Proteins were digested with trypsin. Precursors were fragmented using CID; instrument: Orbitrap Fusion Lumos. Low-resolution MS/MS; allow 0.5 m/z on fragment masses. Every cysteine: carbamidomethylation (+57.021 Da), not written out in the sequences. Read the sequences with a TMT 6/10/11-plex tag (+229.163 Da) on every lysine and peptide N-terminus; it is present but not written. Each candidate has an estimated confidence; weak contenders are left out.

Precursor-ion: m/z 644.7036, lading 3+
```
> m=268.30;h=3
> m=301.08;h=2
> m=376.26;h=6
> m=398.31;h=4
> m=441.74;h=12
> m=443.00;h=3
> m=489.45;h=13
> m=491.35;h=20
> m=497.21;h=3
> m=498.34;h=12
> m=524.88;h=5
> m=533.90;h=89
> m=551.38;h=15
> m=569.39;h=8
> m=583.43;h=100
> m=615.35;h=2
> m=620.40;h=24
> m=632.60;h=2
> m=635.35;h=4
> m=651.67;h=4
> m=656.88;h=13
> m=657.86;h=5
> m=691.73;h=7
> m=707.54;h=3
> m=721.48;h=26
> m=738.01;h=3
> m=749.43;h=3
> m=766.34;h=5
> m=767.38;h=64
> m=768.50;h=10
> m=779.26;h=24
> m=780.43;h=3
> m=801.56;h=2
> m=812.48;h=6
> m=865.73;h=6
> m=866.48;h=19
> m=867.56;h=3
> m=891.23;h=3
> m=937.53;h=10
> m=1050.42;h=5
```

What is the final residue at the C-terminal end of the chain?
Lysine [K].

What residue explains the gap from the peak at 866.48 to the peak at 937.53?
The match is alanine (A): gap 71.05, residue mass 71.04.

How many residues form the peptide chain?
It has 13 residues.

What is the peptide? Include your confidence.
LAHPFSLAVFEDK (99%)

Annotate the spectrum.
| m/z | ion |
|---|---|
| 583.43 | b9++ |
| 533.90 | b8++ |
| 767.38 | y4 |
| 721.48 | b11++ |
| 779.26 | b12++ |
| 620.40 | y3 |
| 491.35 | y2 |
| 866.48 | y5 |
| 551.38 | b3 |
| 489.45 | b7-H2O++ |
| 656.88 | b10++ |
| 441.74 | b6++ |
| 498.34 | b7++ |
| 768.50 | y4 M+1 |
| 937.53 | y6 |
| 569.39 | y8++ |
| 376.26 | y1 |
| 398.31 | b5++ |
| 867.56 | y5 M+1 |
| 749.43 | y4-H2O |

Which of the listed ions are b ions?
b3, b5, b6, b7, b8, b9, b10, b11 and b12.